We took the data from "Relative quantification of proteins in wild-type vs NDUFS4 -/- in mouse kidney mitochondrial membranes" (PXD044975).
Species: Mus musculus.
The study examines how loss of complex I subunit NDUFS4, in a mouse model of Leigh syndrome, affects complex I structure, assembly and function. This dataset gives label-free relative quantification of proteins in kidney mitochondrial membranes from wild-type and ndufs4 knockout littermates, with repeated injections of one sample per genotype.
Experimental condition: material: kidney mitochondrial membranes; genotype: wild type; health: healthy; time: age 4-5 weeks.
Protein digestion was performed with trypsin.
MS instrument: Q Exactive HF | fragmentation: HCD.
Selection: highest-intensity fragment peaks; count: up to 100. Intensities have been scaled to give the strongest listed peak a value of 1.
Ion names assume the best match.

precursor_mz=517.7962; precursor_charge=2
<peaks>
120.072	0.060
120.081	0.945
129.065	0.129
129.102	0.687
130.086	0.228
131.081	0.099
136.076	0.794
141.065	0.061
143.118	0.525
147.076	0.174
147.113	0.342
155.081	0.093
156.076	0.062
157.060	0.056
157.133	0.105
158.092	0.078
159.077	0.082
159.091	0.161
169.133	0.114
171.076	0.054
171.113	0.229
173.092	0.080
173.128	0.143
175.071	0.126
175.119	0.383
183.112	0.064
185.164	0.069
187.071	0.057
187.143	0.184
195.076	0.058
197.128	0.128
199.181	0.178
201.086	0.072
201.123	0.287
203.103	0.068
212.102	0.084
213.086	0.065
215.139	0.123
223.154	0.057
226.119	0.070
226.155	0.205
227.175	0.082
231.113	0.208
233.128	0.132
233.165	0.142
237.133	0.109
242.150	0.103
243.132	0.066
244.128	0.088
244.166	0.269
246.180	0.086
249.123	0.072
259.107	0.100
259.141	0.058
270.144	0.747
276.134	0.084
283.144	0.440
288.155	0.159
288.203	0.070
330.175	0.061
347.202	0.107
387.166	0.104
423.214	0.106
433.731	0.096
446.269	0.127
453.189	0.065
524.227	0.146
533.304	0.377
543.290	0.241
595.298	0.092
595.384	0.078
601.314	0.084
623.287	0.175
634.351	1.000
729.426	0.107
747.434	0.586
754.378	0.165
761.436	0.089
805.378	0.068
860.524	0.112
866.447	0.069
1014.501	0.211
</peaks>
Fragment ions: y_1 +R 175.119 | y_3 +AT 347.202 | y_4 +V 446.269 | y_5 +S 533.304 | y_6 +T 634.351 | y_7 +L 747.434 | y_8 +L 860.524 | b_2 +SS 175.071 | b_3 +L 288.155 | y_1-NH3 158.092 | y_2-NH3 259.141 | y_3-NH3 330.175 | y_7-H2O 729.426 | b_2-H2O 157.060 | b_3-H2O 270.144 | a_2 147.076
Proposed sequence: SSLLTSVATR [99%]
Mods: none | Chemical formula: C43H79N13O16 | Calculated mass: 1033.5768 Da | Error: +1.0 ppm | Intensity explained: 29% | Bonds covered: 7 of 9 | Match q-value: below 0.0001 | Species: Mus musculus | Neutral mass: 1033.578 Da | Cleavage: one end was not made by the enzyme | Residues the ladder does not order: A8-T9